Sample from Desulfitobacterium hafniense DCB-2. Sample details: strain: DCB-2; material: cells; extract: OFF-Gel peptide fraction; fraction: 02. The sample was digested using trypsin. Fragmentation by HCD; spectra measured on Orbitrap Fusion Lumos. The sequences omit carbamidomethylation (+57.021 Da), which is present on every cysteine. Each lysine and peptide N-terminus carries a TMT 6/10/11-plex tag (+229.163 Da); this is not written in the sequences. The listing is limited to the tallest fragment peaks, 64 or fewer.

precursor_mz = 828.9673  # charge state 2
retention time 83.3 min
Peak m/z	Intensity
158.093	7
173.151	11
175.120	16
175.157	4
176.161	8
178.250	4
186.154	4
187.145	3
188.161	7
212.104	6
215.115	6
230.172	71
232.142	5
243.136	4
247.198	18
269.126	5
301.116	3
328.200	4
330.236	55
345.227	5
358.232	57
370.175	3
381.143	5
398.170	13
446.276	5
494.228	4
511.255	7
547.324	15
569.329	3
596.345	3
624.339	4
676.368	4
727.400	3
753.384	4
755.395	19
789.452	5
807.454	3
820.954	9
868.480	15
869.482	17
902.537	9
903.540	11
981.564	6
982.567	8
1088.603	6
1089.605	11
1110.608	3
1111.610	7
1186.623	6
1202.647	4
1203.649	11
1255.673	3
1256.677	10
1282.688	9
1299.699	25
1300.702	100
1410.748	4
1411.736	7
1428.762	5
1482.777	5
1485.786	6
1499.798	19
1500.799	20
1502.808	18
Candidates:
1. QPNGELLETTIGR (confident)
Mods: only the fixed ones
Molecular formula: C68[13C]4H122N19[15N]O24
Precursor mass error: +9.4 ppm
Bond coverage: 11 of 12
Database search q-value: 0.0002
Protein: DNA-directed RNA polymerase subunit beta' (rpoC, Q250N9)
Protein positions: 547-559
Species: Desulfitobacterium hafniense
Neutral mass: 1655.920 Da
Stretches of unproven order: G4-E5
Fragment annotation: {"158.093": "y1-NH3", "175.120": "y1", "215.115": "y2-NH3", "230.172": "cleaved tag", "232.142": "y2", "269.126": "PNG internal", "301.116": "NGE internal", "328.200": "y3-NH3", "330.236": "a1", "345.227": "y3", "358.232": "b1", "398.170": "PNGE internal", "446.276": "y4", "511.255": "PNGEL internal", "547.324": "y5", "569.329": "b3", "624.339": "PNGELL internal", "676.368": "y6", "727.400": "a5", "755.395": "b5", "789.452": "y7", "868.480": "b6", "902.537": "y8", "981.564": "b7", "1088.603": "y10", "1110.608": "b8", "1202.647": "y11", "1299.699": "y12"}